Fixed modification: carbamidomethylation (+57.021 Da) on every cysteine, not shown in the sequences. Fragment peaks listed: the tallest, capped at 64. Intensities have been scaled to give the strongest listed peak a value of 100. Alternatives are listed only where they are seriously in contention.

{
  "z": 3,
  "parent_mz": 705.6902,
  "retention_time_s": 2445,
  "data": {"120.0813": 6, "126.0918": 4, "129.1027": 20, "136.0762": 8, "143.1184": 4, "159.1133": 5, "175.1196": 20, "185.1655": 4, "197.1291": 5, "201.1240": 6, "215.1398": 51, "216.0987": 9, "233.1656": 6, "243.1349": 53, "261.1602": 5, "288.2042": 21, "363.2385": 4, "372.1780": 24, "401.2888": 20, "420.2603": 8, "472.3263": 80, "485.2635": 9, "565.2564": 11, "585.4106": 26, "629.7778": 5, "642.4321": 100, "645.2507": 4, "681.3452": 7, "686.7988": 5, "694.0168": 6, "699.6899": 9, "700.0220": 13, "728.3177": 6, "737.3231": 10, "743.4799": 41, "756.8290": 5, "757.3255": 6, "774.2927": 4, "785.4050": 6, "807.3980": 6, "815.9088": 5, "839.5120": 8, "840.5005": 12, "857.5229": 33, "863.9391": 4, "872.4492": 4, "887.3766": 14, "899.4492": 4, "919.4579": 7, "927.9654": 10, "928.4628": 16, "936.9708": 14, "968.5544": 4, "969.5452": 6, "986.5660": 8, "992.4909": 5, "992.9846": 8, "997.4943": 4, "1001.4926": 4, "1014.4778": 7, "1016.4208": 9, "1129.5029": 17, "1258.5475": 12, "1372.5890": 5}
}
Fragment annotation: y1+ = 175.1196, y2+ = 288.2042, y3+ = 401.2888, y4+ = 472.3263, y5+ = 585.4106, y6+ = 642.4321, y7+ = 743.4799, y8+ = 857.5229, y9+ = 986.5660, y15++ = 815.9088, y16++ = 872.4492, y17++ = 936.9708, y18++ = 1001.4926, b2+ = 243.1349, b3+ = 372.1780, b4+ = 485.2635, b7+ = 785.4050, b8+ = 899.4492, b9+ = 1014.4778, b10+ = 1129.5029, b10++ = 565.2564, b11+ = 1258.5475, b11++ = 629.7778, b12+ = 1372.5890, b12++ = 686.7988, b13++ = 737.3231, y7-H2O++ = 363.2385, y8-H2O+ = 839.5120, y8-NH3+ = 840.5005, y8-H2O++ = 420.2603, y9-H2O+ = 968.5544, y9-NH3+ = 969.5452, y15-NH3++ = 807.3980, y16-NH3++ = 863.9391, y17-H2O++ = 927.9654, y17-NH3++ = 928.4628, y18-H2O++ = 992.4909, y18-NH3++ = 992.9846, b13-H2O++ = 728.3177, b14-H2O++ = 756.8290, b14-NH3++ = 757.3255, a2+ = 215.1398, precursor-H2O+++ = 699.6899, precursor-NH3+++ = 700.0220, int. NT = 216.0987
Peptide: LEELKGDNDDENTGIAIIR, 99%
Modifications: none
Molecular formula: C88H147N25O35
Mass error: -0.2 ppm
Neutral mass: 2114.049 Da
Residues the ladder does not order: K5-D7

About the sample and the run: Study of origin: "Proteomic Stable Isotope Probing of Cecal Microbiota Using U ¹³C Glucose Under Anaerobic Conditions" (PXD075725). The sample: organism: mouse cecal microbiota; treatment: 100% U-13C glucose labelling; medium: deoxygenated M9 medium with 0.3 g/L sodium thioglycolate; setting: anaerobic incubation. The proteins had been digested by trypsin. How were the spectra acquired? On Orbitrap Fusion Lumos, using HCD.